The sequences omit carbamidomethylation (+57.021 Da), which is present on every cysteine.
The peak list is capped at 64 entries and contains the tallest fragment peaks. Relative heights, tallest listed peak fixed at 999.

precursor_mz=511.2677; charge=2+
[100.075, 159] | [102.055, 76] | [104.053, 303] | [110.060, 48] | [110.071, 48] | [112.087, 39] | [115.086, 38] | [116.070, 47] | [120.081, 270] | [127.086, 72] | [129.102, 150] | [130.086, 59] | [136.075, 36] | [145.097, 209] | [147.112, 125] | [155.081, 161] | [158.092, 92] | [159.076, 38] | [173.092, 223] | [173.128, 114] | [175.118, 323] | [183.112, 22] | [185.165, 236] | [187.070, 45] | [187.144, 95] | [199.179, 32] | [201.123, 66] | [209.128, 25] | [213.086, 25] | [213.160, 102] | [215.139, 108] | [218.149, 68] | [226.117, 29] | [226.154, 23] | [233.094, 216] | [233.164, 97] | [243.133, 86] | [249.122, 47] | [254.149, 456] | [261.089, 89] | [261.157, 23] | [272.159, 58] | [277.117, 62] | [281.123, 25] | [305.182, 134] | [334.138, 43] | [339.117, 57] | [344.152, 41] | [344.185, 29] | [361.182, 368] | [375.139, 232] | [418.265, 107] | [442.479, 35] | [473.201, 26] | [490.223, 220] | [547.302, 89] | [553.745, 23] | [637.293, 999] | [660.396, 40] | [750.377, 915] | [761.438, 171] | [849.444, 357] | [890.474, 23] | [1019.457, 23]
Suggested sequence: METLELSAK (90%)
Mods: none | Chemical formula: C43H76N10O16S | Monoisotopic mass: 1020.5161 Da | Precursor error: +4.6 ppm | Share of listed intensity explained: 20% | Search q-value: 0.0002 | Order not fixed by the main ion series: none
Explained peaks: 102.06 -> imm. E, 104.05 -> imm. M, 129.10 -> y1-H2O+, 130.09 -> y1-NH3+, 147.11 -> y1+, 201.12 -> y2-NH3+, 218.15 -> y2+, 233.09 -> a2+, 261.09 -> b2+, 305.18 -> y3+, 334.14 -> a3+, 418.27 -> y4+, 547.30 -> y5+, 660.40 -> y6+, 761.44 -> y7+, 890.47 -> y8+

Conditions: Sample conditions: material: cell pellet. The digestion used trypsin. What were the spectra measured on? Q Exactive.